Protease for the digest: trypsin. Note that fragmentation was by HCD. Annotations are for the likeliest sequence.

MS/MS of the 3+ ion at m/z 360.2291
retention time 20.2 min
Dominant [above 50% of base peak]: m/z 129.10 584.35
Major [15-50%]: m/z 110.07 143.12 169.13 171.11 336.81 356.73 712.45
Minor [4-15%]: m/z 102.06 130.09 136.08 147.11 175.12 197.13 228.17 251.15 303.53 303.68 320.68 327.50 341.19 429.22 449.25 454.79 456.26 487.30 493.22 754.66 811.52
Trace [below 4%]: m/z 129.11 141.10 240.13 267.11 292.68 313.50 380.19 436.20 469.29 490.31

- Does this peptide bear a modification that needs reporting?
  No, none to report.

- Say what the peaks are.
  y1 147.11 | y4 487.30 | y5 584.35 | y5^2 292.68 | y6 712.45 | y6^2 356.73 | y7 811.52 | y8^2 454.79 | y8^3 303.53 | y9^2 490.31 | b2 171.11 | y1-H2O 129.10 | y1-NH3 130.09 | y4-H2O 469.29 | a2 143.12 | int PV-CO 169.13 | int PV 197.13 | int VK 228.17 | int PSR 341.19

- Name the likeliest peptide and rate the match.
  VAPVKPSRPK [99%]